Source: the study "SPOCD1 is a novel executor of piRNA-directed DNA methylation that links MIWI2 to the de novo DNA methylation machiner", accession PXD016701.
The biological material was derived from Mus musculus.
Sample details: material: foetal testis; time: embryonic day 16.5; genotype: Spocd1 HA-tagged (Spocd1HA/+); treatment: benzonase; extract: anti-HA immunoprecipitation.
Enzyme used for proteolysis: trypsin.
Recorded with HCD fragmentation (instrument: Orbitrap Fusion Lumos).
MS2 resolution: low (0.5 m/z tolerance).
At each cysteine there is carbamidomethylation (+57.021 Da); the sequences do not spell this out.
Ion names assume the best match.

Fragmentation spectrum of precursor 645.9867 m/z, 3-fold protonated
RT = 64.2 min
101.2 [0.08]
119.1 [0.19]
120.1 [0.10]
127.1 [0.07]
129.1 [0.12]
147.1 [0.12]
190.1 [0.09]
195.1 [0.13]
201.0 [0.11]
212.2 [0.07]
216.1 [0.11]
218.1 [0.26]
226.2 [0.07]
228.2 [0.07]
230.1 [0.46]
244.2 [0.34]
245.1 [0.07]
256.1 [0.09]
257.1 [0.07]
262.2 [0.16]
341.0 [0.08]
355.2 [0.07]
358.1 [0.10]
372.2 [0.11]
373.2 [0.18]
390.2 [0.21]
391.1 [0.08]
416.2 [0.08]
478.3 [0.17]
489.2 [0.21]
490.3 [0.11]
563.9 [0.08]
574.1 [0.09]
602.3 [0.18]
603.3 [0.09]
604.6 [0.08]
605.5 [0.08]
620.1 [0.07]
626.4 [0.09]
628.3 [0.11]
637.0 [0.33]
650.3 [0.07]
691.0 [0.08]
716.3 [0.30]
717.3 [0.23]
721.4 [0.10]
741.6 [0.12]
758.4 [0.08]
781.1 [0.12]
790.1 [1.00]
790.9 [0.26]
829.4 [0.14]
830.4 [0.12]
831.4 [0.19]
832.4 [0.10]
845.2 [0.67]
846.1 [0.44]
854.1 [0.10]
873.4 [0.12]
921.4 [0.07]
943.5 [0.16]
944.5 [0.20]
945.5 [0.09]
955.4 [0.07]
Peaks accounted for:
mz,ion
147.1,y(1)
244.2,y(2)
373.2,y(3)
602.3,y(5)
831.4,y(7)
416.2,y(7)++
944.5,y(8)
626.4,y(10)++
691.0,y(11)++
741.6,y(12)++
790.1,y(13)++
854.1,y(14)++
230.1,b(2)
358.1,b(3)
228.2,b(4)++
845.2,b(7)
129.1,y(1)-H2O
226.2,y(2)-H2O
355.2,y(3)-H2O
212.2,b(2)-H2O
341.0,b(3)-NH3
603.3,y(5) iso1
832.4,y(7) iso1
846.1,b(7) iso1
945.5,y(8) iso1
Peptide call: TQQPTECFLTQTKEPK
How sure: 0.99
Error: -1.3 ppm | Share of listed intensity explained: 50% | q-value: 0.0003 | Source protein: Protein CMSS1 (Cmss1, Q9CZT6) | Protein positions: 45-60